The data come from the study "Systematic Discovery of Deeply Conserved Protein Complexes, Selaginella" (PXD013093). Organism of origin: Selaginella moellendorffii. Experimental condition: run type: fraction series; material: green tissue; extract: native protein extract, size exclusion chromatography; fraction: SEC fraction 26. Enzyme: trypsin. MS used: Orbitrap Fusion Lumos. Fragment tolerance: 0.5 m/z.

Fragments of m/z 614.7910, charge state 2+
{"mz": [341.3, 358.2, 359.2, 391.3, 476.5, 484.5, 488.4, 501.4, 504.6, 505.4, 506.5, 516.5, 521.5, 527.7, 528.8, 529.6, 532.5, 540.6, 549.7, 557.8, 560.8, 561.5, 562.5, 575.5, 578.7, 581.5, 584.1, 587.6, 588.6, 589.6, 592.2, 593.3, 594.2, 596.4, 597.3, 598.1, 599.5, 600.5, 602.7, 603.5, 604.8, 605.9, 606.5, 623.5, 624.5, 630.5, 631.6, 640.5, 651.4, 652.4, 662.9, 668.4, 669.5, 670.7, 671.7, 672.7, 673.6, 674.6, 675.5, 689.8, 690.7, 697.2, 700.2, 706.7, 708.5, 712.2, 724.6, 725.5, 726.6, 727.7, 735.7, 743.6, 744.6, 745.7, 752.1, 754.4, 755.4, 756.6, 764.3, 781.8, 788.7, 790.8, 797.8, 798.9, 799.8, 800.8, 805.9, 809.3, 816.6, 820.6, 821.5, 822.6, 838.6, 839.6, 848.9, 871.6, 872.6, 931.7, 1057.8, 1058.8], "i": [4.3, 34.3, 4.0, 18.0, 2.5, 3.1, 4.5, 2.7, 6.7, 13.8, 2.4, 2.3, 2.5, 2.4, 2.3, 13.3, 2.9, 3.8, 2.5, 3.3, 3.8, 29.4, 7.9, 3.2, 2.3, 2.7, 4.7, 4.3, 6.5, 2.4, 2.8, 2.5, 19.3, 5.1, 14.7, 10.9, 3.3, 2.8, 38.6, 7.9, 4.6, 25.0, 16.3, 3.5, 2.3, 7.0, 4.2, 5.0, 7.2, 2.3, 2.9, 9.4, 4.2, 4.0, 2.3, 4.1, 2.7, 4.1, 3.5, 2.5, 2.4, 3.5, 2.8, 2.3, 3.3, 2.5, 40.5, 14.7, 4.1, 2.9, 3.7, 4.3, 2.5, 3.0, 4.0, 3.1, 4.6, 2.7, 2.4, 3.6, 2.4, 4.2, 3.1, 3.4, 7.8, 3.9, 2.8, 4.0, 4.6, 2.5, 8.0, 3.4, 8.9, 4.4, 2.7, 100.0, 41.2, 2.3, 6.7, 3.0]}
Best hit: NGWFYGISER (0.99)
PTMs: none
Calculated monoisotopic mass: 1227.5673 Da
Bonds covered: 6 of 9
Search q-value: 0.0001
Labelled peaks: {"y3": 391.3, "y5": 561.5, "y6": 724.6, "y7": 871.6, "y8": 1057.8, "y8++": 529.6, "b3": 358.2, "b4": 505.4, "b5": 668.4, "b6": 725.5, "b7": 838.6, "b3-NH3": 341.3, "b4-NH3": 488.4, "b5-NH3": 651.4, "b6-NH3": 708.5, "b7-H2O": 820.6, "b7-NH3": 821.5, "parent-H2O++": 605.9, "b3 isotope": 359.2, "b4 isotope": 506.5, "y5 isotope": 562.5, "b5-NH3 isotope": 652.4, "b5 isotope": 669.5, "b6 isotope": 726.6, "b7-NH3 isotope": 822.6, "b7 isotope": 839.6, "y7 isotope": 872.6, "y8 isotope": 1058.8}